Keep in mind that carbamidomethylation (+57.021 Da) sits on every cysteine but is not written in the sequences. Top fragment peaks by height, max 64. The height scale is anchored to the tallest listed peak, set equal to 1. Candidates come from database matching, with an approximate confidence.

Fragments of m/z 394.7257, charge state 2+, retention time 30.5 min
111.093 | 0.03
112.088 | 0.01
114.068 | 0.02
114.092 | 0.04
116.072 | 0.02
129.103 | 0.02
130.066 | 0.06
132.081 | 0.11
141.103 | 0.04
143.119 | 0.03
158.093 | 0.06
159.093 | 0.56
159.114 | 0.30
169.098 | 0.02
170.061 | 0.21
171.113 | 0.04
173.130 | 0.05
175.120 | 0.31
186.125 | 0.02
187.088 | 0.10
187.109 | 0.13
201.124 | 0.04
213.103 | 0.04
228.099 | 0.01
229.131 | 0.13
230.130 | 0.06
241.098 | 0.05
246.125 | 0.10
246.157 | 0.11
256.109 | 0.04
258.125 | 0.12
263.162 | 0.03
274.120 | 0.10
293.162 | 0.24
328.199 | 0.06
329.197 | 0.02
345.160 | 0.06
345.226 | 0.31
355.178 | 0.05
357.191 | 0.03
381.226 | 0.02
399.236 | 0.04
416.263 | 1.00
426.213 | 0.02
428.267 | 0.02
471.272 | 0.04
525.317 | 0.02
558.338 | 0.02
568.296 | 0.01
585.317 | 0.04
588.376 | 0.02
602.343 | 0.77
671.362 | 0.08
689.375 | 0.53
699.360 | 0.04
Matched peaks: 175.120 = y(1) +R; 246.157 = y(2) +A; 345.226 = y(3) +V; 416.263 = y(4) +A; 602.343 = y(5) +W; 689.375 = y(6) +S; 187.109 = b(2) +VS; 158.093 = y(1)-NH3; 229.131 = y(2)-NH3; 328.199 = y(3)-NH3; 399.236 = y(4)-NH3; 585.317 = y(5)-NH3; 293.162 = y(5)-NH3++; 671.362 = y(6)-H2O; 169.098 = b(2)-H2O; 355.178 = b(3)-H2O; 426.213 = b(4)-H2O; 159.114 = a(2); 143.119 = internal AV-CO; 171.113 = internal AV; 230.130 = internal WA-CO; 246.125 = internal SW-CO; 256.109 = internal SW-H2O; 258.125 = internal WA; 274.120 = internal SW; 357.191 = internal WAV; 112.088 = imm. R-NH3; 159.093 = imm. W
Ranked matches:
- VSWAVAR: almost certain, 99%
Intensity explained: 82%
Bond coverage: 6 of 6
Source protein: TIR domain-containing adapter molecule 1 (TICAM1, Q8IUC6)
Protein's organism: Homo sapiens
Precursor neutral mass: 787.437 Da

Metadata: organism=Homo sapiens. Peptide fragmentation: HCD.